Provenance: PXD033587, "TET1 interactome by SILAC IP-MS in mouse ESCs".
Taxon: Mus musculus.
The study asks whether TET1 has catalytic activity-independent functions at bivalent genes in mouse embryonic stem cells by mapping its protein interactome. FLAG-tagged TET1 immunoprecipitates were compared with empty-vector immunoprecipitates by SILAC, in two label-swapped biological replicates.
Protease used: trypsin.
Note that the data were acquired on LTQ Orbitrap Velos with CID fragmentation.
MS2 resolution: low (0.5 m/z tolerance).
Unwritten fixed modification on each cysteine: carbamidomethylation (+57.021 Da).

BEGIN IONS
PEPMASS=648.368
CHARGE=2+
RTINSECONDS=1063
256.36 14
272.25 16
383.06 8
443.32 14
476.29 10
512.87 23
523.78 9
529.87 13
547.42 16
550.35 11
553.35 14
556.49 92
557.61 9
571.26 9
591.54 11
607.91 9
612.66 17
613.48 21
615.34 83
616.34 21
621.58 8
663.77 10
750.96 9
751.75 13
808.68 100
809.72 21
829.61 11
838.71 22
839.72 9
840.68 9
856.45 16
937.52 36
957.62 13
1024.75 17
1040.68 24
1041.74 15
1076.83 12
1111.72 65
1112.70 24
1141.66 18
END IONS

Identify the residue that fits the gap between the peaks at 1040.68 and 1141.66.
The gap is 100.98, which matches threonine (T), residue mass 101.05.

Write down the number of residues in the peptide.
12 residues in total.

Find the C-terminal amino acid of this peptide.
Lysine [K].

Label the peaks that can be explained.
  256.36 y(2) +TK[+8.0142]
  615.34 y(5) +PYV
  751.75 y(6) +K[+8.0142]
  808.68 y(7) +G
  937.52 y(8) +E
  1024.75 y(9) +S
  512.87 y(9)++
  1111.72 y(10) +S
  556.49 y(10)++
  272.25 b(3) +ALS
  1040.68 b(10)
  1141.66 b(11) +T
  616.34 y(5) M+1
  809.72 y(7) M+1
  1041.74 b(10) M+1
  1112.70 y(10) M+1

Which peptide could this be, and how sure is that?
ALSSEGK[+8.0142]PYVTK[+8.0142] (0.99)

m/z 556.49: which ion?
The m/z 556.49 peak is y(10)++, meaning the last 10 residues (SSEGKPYVTK), charge 2+.

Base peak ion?
For m/z 808.68, the assignment is y(7): the last 7 residues (GKPYVTK), charge 1+.

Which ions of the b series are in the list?
b3, b10 and b11.